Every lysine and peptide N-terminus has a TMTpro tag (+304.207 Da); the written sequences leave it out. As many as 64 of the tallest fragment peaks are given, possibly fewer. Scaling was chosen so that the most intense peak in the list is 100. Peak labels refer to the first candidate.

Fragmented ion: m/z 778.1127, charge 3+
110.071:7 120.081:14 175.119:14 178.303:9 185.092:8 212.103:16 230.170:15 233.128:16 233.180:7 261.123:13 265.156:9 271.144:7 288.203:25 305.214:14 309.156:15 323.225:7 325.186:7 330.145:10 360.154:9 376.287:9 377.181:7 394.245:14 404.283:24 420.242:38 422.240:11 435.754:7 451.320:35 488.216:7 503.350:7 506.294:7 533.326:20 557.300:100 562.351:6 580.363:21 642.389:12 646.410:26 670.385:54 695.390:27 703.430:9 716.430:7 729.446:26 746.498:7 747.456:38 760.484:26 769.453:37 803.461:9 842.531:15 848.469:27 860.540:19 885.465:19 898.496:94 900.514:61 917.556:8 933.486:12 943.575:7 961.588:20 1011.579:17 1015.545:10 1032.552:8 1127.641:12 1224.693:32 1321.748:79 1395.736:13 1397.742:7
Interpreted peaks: 175.12: y1 +R, 288.20: y2 +L, 716.43: y6, 803.46: y7 +S, 900.51: y8 +P, 1127.64: y10 +NL, 1224.69: y11 +P, 1321.75: y12 +P, 420.24: b1 +D, 557.30: b2 +H, 670.39: b3 +L, 769.45: b4 +V, 898.50: b5 +E, 1011.58: b6 +I, 506.29: b6²⁺, 642.39: a3, 185.09: PS internal, 212.10: PN internal, 309.16: PPN internal, 325.19: PNL internal, 422.24: IPPN internal, 110.07: H immonium, 305.21: tag ion
Match: DHLVEIPPNLPSSLVELR
Chance of being right: 99%
Alternative assignments: nothing close
Mods: only the fixed ones; Matched intensity: 53%; Cleavages seen: 13 of 17; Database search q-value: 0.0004; Source protein: Biglycan (Bgn, Q3TAF9); Protein positions: 149-166; Organism: Mus musculus; Observed mass: 2331.316 Da

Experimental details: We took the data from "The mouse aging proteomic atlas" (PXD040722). The sample under study is from Mus musculus. Experimental condition: strain: C57BL/6J; genotype: wild type; mixed in run: ages 6, 15, 24 and 30 months. Proteolytic enzyme: trypsin. MS/MS acquired on Orbitrap Fusion Lumos.